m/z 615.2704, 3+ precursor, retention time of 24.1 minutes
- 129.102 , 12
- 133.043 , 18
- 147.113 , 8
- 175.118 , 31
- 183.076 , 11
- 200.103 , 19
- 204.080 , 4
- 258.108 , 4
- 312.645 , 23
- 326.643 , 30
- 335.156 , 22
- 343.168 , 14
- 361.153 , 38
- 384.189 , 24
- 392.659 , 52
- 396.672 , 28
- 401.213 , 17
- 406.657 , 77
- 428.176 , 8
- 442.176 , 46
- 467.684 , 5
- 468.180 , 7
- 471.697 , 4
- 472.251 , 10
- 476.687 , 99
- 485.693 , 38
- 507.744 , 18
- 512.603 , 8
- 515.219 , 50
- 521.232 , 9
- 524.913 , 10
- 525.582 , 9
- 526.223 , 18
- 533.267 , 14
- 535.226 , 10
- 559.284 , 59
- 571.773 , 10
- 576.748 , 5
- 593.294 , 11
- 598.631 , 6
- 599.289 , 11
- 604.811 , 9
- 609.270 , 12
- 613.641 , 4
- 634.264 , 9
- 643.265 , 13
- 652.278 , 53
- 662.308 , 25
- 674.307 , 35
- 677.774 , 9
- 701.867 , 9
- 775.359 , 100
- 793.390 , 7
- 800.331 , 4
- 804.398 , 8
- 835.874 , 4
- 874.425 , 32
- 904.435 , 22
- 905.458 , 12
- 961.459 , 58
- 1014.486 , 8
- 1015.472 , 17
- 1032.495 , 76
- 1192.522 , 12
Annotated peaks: 175.118 y1; 401.213 y3; 472.251 y4; 559.284 y5; 674.307 y6; 775.359 y7; 874.425 y8; 961.459 y9; 1032.495 y10; 1192.522 y11; 343.168 b3; 515.219 b5; 652.278 b6; 326.643 b6(2+); 406.657 b7(2+); 442.176 b8(2+); 485.693 b9(2+); 535.226 b10(2+); 643.265 b12(2+); 384.189 y3-17; 1014.486 y10-18; 1015.472 y10-17; 507.744 y10-18(2+); 634.264 b6-18; 476.687 b9-18(2+); 526.223 b10-18(2+); 576.748 b11-18(2+); 677.774 b13-18(2+); 609.270 prec-18(3+); 133.043 imm(C(cam))
Possible peptides:
1. RADGDHC(+57.02)ASVTDSAPER (secure)
Calculated mass: 1842.7915 Da
Protein match: AF4/FMR2 family member 1 (AFF1, P51825)
Residues: 180-196
Protein's organism: Homo sapiens
Observed mass: 1842.789 Da
Stretches of unproven order: R1-D3, G4-D5, P15-E16

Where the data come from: organism=Homo sapiens. Protein cleavage by trypsin. Fragmentation: HCD.